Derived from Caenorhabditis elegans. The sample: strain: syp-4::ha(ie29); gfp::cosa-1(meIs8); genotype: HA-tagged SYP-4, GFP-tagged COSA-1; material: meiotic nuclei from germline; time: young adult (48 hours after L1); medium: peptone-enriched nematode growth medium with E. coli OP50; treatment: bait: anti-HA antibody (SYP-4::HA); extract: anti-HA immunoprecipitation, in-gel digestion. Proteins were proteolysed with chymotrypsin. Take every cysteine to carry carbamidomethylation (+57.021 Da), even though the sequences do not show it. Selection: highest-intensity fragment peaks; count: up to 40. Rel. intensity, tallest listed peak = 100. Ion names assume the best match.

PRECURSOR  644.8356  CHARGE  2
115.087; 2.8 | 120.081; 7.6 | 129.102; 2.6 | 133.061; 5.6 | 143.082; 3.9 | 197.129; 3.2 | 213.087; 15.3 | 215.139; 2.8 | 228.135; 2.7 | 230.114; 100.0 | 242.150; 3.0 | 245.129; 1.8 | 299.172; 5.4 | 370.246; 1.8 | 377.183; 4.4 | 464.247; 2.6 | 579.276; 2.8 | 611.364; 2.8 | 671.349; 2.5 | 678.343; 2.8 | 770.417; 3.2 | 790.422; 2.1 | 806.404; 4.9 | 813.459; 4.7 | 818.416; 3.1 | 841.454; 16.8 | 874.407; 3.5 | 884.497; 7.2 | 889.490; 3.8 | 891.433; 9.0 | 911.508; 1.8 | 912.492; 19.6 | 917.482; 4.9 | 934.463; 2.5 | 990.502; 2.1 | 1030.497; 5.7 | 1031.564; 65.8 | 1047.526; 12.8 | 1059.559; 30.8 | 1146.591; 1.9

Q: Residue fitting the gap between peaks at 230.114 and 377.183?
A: Gap 147.069: phenylalanine (F), residue mass 147.068.

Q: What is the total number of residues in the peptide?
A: The peptide is 13 residues long.

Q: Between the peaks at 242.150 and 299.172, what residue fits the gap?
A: The gap comes to 57.022. The residue that fits is glycine (G), residue mass 57.021.

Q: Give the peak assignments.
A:
m/z 133.061: y1
m/z 230.114: y2
m/z 377.183: y3
m/z 891.433: y8
m/z 990.502: y9
m/z 1047.526: y10
m/z 1146.591: y11
m/z 143.082: b2
m/z 242.150: b3
m/z 299.172: b4
m/z 611.364: b7
m/z 841.454: b9
m/z 912.492: b10
m/z 1059.559: b11
m/z 213.087: y2-NH3
m/z 874.407: y8-NH3
m/z 1030.497: y10-NH3
m/z 115.087: a2
m/z 813.459: a9
m/z 884.497: a10
m/z 1031.564: a11
m/z 228.135: internal AVG
m/z 245.129: internal FP
m/z 120.081: immonium F

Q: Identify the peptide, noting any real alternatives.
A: AAVGVGRTEAFPN [very high, 99%]

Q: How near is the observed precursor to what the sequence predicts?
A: Calc. m/z 644.8359, error -0.4 ppm.

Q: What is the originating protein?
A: Cytochrome b-c1 complex subunit 1, mitochondrial (ucr-1, P98080), residues 446 to 458.